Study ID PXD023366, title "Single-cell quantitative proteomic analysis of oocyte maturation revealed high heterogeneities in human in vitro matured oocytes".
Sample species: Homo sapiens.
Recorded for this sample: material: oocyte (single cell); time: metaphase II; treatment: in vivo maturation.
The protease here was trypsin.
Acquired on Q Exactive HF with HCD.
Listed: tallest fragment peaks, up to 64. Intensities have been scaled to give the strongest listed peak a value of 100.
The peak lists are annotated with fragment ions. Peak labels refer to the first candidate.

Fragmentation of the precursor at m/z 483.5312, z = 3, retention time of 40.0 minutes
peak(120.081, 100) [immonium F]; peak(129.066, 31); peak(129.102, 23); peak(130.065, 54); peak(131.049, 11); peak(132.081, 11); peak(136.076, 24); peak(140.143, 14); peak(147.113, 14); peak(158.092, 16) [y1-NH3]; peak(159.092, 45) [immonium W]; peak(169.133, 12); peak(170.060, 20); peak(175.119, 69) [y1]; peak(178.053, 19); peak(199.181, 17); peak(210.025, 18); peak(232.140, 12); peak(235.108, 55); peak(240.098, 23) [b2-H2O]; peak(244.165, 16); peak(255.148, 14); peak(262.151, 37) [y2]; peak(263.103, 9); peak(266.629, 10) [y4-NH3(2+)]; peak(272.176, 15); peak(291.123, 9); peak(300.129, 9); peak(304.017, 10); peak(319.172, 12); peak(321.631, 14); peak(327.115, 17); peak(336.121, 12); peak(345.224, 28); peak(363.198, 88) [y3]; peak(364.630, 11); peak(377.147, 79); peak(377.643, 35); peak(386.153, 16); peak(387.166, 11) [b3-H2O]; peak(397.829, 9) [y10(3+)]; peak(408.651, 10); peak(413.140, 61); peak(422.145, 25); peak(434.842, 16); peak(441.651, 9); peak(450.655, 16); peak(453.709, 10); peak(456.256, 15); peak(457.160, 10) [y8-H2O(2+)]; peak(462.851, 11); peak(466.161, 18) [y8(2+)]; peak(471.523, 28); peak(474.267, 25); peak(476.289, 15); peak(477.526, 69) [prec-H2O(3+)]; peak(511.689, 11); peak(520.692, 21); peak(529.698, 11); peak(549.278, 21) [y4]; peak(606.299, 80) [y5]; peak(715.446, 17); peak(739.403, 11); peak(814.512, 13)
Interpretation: EQFLDGDGWTSR plus a calcium ion in place of two protons (+37.947 Da), site not determined - highly likely
Protein: Calreticulin (CALR, P27797)
Protein positions: 25-36
Protein's organism: Homo sapiens
Observed mass: 1447.572 Da